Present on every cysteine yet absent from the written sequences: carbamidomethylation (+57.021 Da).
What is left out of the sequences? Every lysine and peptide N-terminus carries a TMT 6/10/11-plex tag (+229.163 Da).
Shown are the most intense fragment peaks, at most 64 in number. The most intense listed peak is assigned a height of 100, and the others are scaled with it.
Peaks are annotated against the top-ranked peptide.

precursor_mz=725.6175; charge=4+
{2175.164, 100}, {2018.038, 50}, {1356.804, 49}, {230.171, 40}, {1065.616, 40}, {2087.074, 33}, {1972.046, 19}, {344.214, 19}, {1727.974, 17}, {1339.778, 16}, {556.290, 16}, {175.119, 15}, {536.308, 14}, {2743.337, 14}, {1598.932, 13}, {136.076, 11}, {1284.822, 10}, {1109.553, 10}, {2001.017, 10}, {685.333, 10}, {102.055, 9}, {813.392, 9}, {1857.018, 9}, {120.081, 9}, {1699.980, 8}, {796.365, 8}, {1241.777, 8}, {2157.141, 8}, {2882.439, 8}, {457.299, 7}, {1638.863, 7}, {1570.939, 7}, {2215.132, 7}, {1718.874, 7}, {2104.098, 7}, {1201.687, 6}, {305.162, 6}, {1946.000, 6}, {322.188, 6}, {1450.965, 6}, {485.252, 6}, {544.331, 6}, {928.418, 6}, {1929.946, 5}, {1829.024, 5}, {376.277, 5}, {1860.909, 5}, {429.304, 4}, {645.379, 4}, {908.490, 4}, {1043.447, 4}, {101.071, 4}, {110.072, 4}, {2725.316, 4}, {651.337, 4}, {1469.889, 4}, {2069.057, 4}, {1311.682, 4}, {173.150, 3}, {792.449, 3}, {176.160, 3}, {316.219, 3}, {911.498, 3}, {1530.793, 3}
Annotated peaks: 101.071 -> Q immonium; 102.055 -> E immonium; 120.081 -> F immonium; 136.076 -> Y immonium; 175.119 -> y1; 230.171 -> cleaved tag; 305.162 -> y2-NH3; 316.219 -> a1; 322.188 -> y2; 344.214 -> b1; 485.252 -> y3; 556.290 -> y4; 685.333 -> y5; 796.365 -> y6-NH3; 813.392 -> y6; 928.418 -> y7; 1043.447 -> y8; 1241.777 -> b7; 1339.778 -> b8-NH3; 1356.804 -> b8; 1469.889 -> b9; 1570.939 -> a10; 1598.932 -> b10; 1699.980 -> a11; 1727.974 -> b11; 1829.024 -> a12; 1857.018 -> b12; 1972.046 -> b13; 2069.057 -> b14-H2O; 2087.074 -> b14; 2215.132 -> b15
First choice: NVKGIRDDIEEEDDQEAYFR (99%)
Modified residues: only the fixed ones
Theoretical neutral mass: 2898.4401 Da
Bond coverage: 14 of 19
Species: Homo sapiens
Precursor neutral mass: 2898.441 Da
Order not shown by the fragments: V2-D7

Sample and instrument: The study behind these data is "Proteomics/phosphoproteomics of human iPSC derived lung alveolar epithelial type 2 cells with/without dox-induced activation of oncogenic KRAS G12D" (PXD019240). Species sampled: Homo sapiens. Sample details: strain: iPSC line with NKX2-1 GFP and SFTPC tdTomato reporters; material: iPSC-derived alveolar epithelial type 2 cells; genotype: doxycycline-inducible KRAS G12D in AAVS1; extract: whole proteome; tmt mix: doxycycline vs vehicle. enzyme=trypsin. Spectra from Q Exactive HF-X. Fragment peaks have been charge-reduced to 1+ wherever their charge could be determined.